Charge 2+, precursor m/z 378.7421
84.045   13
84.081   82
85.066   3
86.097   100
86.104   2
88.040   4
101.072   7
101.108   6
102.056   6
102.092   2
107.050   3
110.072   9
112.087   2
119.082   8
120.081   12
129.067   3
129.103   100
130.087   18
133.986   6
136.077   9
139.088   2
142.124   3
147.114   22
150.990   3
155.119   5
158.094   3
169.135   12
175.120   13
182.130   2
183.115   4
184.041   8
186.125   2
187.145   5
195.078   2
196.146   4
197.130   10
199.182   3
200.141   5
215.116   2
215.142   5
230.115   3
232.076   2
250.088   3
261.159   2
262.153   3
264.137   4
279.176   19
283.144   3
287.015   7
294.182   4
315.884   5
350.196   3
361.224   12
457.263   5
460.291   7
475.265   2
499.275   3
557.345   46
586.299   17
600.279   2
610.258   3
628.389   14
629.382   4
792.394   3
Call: KAPVVSR, 0.99
Molecular formula: C33H61N11O9
Calculated mass: 755.4654 Da
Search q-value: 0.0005
Protein's organism: Bombyx mori
Order taken from the database: K1-A2
Matched peaks:
- K-NH3 immonium, 84.08
- a1, 101.11
- R-NH3 immonium, 112.09
- y1-NH3, 158.09
- y1, 175.12
- b2-H2O, 182.13
- b2-NH3, 183.12
- b2, 200.14
- y2, 262.15
- y5^2+, 279.18
- y3, 361.22
- y4, 460.29
- y5, 557.35

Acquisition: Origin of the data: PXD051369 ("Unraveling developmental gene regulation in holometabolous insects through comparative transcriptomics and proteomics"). The analysed material came from Bombyx mori. Sample conditions: material: whole animal; time: egg, freshly laid (white); stage: egg. The peptides come from proteins digested with trypsin. Fragmentation by HCD; spectra measured on Orbitrap Exploris 480.